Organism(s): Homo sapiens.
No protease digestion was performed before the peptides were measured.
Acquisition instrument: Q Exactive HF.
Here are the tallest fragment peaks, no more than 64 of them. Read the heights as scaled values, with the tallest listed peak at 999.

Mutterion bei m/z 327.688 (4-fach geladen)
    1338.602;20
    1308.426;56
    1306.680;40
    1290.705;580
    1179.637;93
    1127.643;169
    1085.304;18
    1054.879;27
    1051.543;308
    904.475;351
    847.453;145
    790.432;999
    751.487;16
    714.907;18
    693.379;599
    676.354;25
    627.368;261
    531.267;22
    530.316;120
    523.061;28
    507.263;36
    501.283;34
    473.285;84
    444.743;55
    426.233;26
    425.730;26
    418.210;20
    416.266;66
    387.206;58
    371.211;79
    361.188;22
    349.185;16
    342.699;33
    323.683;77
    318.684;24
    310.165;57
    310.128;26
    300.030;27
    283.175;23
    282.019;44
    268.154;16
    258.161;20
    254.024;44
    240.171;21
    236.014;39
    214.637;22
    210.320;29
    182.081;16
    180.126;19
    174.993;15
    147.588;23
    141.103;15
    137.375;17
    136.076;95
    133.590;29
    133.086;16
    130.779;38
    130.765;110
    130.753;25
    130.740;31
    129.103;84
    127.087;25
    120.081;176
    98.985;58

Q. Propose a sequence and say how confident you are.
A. KKFGGPGARARY
Certainty: 0.99

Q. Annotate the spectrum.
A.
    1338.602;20 [unknown]
    1308.426;56 [unknown]
    1306.680;40 [unknown]
    1290.705;580 [unknown]
    1179.637;93 [y11]
    1127.643;169 [unknown]
    1085.304;18 [unknown]
    1054.879;27 [unknown]
    1051.543;308 [y10]
    904.475;351 [y9]
    847.453;145 [y8]
    790.432;999 [y7]
    751.487;16 [unknown]
    714.907;18 [unknown]
    693.379;599 [y6]
    676.354;25 [y6-NH3]
    627.368;261 [unknown]
    531.267;22 [unknown]
    530.316;120 [unknown]
    523.061;28 [unknown]
    507.263;36 [unknown]
    501.283;34 [b5-NH3]
    473.285;84 [unknown]
    444.743;55 [unknown]
    426.233;26 [unknown]
    425.730;26 [unknown]
    418.210;20 [unknown]
    416.266;66 [unknown]
    387.206;58 [y7-NH3++]
    371.211;79 [unknown]
    361.188;22 [unknown]
    349.185;16 [unknown]
    342.699;33 [unknown]
    323.683;77 [unknown]
    318.684;24 [y5++]
    310.165;57 [unknown]
    310.128;26 [unknown]
    300.030;27 [unknown]
    283.175;23 [unknown]
    282.019;44 [unknown]
    268.154;16 [unknown]
    258.161;20 [unknown]
    254.024;44 [unknown]
    240.171;21 [b2-NH3]
    236.014;39 [unknown]
    214.637;22 [unknown]
    210.320;29 [unknown]
    182.081;16 [y1]
    180.126;19 [unknown]
    174.993;15 [unknown]
    147.588;23 [unknown]
    141.103;15 [unknown]
    137.375;17 [unknown]
    136.076;95 [Imm-Y]
    133.590;29 [unknown]
    133.086;16 [unknown]
    130.779;38 [unknown]
    130.765;110 [unknown]
    130.753;25 [unknown]
    130.740;31 [unknown]
    129.103;84 [b2++]
    127.087;25 [unknown]
    120.081;176 [Imm-F]
    98.985;58 [unknown]

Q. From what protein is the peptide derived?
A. Small ribosomal subunit protein uS9 (RPS16, P62249), residues 130 to 141.

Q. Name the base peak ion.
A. Identity of m/z 790.432: y7 - the last 7 residues (PGARARY), charge 1+.

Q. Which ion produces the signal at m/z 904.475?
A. m/z 904.475 is y9: the last 9 residues (GGPGARARY), charge 1+.